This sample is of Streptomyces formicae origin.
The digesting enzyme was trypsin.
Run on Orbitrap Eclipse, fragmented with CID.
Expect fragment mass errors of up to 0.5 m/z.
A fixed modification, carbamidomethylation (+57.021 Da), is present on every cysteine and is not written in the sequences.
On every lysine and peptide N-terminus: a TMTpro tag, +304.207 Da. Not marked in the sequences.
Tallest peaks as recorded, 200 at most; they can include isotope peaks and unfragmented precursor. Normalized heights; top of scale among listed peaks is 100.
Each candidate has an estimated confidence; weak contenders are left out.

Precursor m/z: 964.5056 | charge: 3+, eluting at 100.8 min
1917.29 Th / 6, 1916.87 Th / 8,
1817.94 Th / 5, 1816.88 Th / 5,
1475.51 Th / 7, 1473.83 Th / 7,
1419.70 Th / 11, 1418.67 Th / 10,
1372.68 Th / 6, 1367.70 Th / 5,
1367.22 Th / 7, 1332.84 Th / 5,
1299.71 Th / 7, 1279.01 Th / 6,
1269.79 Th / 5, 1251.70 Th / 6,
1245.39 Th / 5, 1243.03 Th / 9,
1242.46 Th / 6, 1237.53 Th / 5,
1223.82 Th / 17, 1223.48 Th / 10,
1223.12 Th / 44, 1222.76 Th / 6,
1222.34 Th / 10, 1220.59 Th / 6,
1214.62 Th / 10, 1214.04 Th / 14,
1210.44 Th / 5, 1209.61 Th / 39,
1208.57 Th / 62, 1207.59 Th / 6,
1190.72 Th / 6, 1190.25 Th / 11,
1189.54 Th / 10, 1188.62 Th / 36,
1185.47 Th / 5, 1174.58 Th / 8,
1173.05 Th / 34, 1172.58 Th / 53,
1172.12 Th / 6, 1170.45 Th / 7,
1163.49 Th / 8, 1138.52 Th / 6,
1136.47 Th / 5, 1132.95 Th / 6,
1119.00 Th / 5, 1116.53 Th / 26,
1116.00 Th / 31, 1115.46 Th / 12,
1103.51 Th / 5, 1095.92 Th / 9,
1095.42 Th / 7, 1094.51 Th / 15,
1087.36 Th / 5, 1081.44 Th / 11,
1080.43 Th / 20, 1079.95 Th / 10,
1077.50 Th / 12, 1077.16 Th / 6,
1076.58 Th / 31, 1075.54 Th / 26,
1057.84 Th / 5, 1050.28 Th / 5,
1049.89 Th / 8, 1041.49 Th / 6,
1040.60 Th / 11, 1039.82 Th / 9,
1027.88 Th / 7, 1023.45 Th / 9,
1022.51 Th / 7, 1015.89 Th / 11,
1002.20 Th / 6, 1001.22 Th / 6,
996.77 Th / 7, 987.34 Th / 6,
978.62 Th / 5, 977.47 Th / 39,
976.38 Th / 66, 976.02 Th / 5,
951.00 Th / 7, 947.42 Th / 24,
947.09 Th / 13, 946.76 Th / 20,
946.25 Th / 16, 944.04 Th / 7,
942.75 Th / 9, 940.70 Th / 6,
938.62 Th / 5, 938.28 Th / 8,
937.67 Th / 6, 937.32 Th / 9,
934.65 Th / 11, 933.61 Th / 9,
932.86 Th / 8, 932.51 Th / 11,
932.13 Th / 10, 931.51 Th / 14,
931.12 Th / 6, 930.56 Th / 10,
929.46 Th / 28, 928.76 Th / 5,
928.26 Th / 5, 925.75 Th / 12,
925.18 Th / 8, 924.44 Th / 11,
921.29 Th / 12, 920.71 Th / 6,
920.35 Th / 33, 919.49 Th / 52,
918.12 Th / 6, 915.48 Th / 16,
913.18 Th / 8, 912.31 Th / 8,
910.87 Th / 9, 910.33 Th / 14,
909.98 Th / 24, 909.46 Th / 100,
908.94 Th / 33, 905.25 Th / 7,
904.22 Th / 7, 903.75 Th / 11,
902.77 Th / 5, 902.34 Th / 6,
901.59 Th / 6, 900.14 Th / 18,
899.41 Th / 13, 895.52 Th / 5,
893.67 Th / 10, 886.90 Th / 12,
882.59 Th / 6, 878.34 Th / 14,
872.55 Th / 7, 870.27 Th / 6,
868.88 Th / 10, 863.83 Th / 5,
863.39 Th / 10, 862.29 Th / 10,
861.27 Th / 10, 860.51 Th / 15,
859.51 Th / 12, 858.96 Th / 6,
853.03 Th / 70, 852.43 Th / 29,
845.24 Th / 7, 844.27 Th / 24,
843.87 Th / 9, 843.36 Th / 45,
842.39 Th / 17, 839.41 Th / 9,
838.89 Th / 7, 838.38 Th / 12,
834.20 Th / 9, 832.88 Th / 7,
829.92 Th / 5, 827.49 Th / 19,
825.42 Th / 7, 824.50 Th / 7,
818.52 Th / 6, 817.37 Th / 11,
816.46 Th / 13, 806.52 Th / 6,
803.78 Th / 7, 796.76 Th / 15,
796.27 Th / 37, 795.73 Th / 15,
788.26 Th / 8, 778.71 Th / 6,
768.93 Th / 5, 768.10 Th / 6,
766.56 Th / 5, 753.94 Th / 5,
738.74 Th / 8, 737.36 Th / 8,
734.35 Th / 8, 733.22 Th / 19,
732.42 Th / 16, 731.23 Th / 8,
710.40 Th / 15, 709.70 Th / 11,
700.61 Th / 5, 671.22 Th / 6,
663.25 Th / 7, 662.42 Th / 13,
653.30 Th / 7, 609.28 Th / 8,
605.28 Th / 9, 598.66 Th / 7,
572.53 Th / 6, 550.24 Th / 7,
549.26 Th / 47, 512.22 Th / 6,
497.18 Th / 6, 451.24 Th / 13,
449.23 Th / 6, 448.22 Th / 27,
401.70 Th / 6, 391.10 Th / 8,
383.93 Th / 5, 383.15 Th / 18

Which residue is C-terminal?
It is arginine (R).

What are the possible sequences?
  NAIEQYANPLGDIIVGGEAITGSER - 99%

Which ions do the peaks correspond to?
391.10  y3
448.22  y4
549.26  y5
662.42  y6
919.49  y9
976.38  y10
1075.54  y11
1188.62  y12
1473.83  y15
737.36  y15(2+)
899.41  y18(2+)
732.42  b4
860.51  b5
1023.45  b6
1094.51  b7
1208.57  b8
1418.67  b10
796.27  b12(2+)
852.43  b13(2+)
1816.88  b14
909.46  b14(2+)
1116.00  b19(2+)
1172.58  b20(2+)
1223.12  b21(2+)
1076.58  b7-H2O
842.39  y17(2+) or b5-H2O
843.36  b13-H2O(2+) or b5-NH3
1080.43  y21(2+) or b18(2+)
449.23  y4 isotope
550.24  y5 isotope
663.25  y6 isotope
920.35  y9 isotope
977.47  y10 isotope
1095.42  b7 isotope
1189.54  y12 isotope
1209.61  b8 isotope
1419.70  b10 isotope
1817.94  b14 isotope

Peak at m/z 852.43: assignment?
Ion b13(2+) is the peak at m/z 852.43: the first 13 residues (NAIEQYANPLGDI), charge 2+.

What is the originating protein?
Cell division protein FtsI [Peptidoglycan synthetase] (KY5_1796, A0A291Q5V0), residues 43 to 67.